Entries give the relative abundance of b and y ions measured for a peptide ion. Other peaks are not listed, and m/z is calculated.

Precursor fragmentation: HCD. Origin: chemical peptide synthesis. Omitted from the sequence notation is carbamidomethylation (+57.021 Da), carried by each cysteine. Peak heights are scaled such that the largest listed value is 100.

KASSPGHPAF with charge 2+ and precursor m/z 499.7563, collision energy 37
166.086 = 9 y1, 200.139 = 16 b2, 237.123 = 23 y2, 287.171 = 6 b3, 313.158 = 3 y6^2+,
333.172 = 54 b7^2+, 334.176 = 99 y3, 374.203 = 6 b4, 381.698 = 11 b8^2+, 400.190 = 2 y8^2+,
417.217 = 14 b9^2+, 471.235 = 8 y4, 528.278 = 32 b6, 625.309 = 56 y6, 665.337 = 100 b7,
712.341 = 13 y7, 799.373 = 28 y8, 870.410 = 35 y9

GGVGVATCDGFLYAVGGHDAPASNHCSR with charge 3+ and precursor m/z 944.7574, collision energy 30
175.119 = 28 y1, 214.119 = 8 b3, 271.140 = 99 b4, 370.208 = 15 b5, 422.182 = 8 y3,
559.241 = 8 y4, 683.289 = 13 y13^2+, 768.342 = 11 y15^2+, 849.874 = 33 y16^2+, 906.416 = 29 y17^2+,
928.405 = 82 y8, 979.950 = 13 y18^2+, 999.443 = 79 y9, 1008.461 = 51 y19^2+, 1065.974 = 34 y20^2+,
1114.469 = 33 y10, 1145.990 = 35 y21^2+, 1196.513 = 59 y22^2+, 1232.032 = 100 y23^2+, 1251.528 = 24 y11,
1308.550 = 12 y12, 1365.571 = 46 y13, 1464.640 = 14 y14, 1535.677 = 32 y15

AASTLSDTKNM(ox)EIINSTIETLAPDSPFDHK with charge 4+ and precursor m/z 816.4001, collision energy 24
143.081 = 12 b2, 147.113 = 7 y1, 230.114 = 8 b3, 284.172 = 4 y2, 331.161 = 2 b4,
399.199 = 10 y3, 444.245 = 10 b5, 471.719 = 16 y8^2+, 495.249 = 4 b10^2+, 507.238 = 7 y9^2+,
531.277 = 4 b6, 614.304 = 4 y11^2+, 633.288 = 11 b12^2+, 643.320 = 5 y5, 678.825 = 6 y12^2+,
689.830 = 5 b13^2+, 730.352 = 10 y6, 747.352 = 4 b8, 803.393 = 12 b15^2+, 829.407 = 6 y15^2+,
875.447 = 4 b9, 886.429 = 13 y16^2+, 911.441 = 10 y24^3+, 940.452 = 35 y25^3+, 942.432 = 47 y8,
942.971 = 26 y17^2+, 989.490 = 13 b10, 999.513 = 8 y18^2+, 1011.829 = 100 y27^3+, 1013.469 = 24 y9,
1039.496 = 7 b29^3+, 1040.840 = 8 y28^3+, 1064.519 = 6 y29^3+, 1126.553 = 7 y10, 1136.525 = 5 b11,
1227.600 = 5 y11

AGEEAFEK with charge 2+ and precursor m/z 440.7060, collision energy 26
129.066 = 34 b2, 147.113 = 14 y1, 247.634 = 1 y4^2+, 258.108 = 11 b3, 276.155 = 15 y2,
376.677 = 3 y6^2+, 387.151 = 6 b4, 405.187 = 4 y7^2+, 423.224 = 24 y3, 458.188 = 2 b5,
494.261 = 38 y4, 623.304 = 55 y5, 752.346 = 45 y6, 809.368 = 100 y7